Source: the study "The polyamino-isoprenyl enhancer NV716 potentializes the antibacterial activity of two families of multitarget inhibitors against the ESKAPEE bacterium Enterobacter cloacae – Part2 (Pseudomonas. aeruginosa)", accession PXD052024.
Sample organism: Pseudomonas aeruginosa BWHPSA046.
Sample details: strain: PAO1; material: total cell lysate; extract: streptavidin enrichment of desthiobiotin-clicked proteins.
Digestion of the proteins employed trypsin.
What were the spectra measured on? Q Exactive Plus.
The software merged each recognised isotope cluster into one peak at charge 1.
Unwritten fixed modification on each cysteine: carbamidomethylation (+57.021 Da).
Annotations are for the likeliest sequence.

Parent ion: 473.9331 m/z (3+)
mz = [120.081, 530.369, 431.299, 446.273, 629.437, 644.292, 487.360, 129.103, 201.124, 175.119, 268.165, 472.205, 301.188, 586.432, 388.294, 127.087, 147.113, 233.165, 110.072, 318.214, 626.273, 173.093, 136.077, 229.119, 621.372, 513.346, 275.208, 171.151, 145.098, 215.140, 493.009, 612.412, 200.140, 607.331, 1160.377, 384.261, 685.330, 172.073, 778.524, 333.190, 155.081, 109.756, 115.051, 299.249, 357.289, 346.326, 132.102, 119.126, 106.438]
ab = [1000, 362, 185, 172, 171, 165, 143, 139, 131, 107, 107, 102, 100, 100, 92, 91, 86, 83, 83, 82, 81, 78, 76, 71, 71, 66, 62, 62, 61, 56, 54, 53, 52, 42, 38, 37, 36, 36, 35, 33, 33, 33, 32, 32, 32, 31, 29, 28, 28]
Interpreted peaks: y1 +K at 147.113 | y2 +K[Carbamyl] at 318.214 | y3 +L at 431.299 | y4 +V at 530.369 | y5 +V at 629.437 | y7++ +DF at 446.273 | b2 +AT at 173.093 | b6 at 644.292 | y1-H2O at 129.103 | y2-NH3 at 301.188 | y4-NH3 at 513.346 | y5-NH3 at 612.412 | b2-H2O at 155.081 | b3-H2O at 268.165 | a2 at 145.098 | internal-TL at 215.140 | internal-VLK[Carbamyl] at 384.261 | internal-LEND at 472.205 | immonium F at 120.081
Ranking: {"ATLENDFVVLK[Carbamyl]K": "90%"}
Calculated mass: 1418.7769 Da | Precursor error: +0.4 ppm | Intensity explained: 63% | Bonds covered: 8 of 11 | Residues the ladder does not order: A1-T2, L3-N5